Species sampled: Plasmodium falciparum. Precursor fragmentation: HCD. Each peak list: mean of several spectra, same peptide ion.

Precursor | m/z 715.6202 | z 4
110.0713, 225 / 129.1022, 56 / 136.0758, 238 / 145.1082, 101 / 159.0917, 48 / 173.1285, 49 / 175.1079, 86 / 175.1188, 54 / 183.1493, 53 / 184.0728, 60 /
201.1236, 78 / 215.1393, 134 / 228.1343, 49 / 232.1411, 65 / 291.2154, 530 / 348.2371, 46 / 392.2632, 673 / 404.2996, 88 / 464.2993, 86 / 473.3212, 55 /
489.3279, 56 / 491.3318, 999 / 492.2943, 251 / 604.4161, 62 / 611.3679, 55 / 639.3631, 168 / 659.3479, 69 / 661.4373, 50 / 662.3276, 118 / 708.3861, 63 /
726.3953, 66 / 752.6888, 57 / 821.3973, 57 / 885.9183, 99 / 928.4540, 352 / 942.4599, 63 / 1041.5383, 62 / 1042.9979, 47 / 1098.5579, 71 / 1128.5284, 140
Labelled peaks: 291.2154 = y1+ +K(+144.10), 392.2632 = y2+ +T, 491.3318 = y3+ +V, 604.4161 = y4+ +I, 661.4373 = y5+ +G, 232.1411 = b1+ +(+144.10)-S, 492.2943 = b3+ +LF, 639.3631 = b4+ +F, 726.3953 = b5+ +S, 928.4540 = b7+ +SD, 1041.5383 = b8+ +I, 1098.5579 = b9+ +G, 821.3973 = b13++, 885.9183 = b14++ +E, 942.4599 = b15++ +L, 1042.9979 = b17++ +SN, 1128.5284 = b19++ +NG, 473.3212 = y3-H2O+, 708.3861 = b5-H2O+, 464.2993 = a3+, 611.3679 = a4+, 173.1285 = LS-CO internal, 201.1236 = LS internal, 110.0713 = H immonium, 145.1082 = tag ion
Potential peptides:
  (+144.10)-SLFFSSDIGFC(+57.02)VHELSNNGIVTK(+144.10)	confident, 99%
Elemental formula: C123[13C]6H199N31[15N]2O38S | Calculated mass: 2858.4517 Da | Protein's organism: Plasmodium falciparum | Order not fixed by the main ion series: L2-F3, S6-D7, F10-H13, S16-N17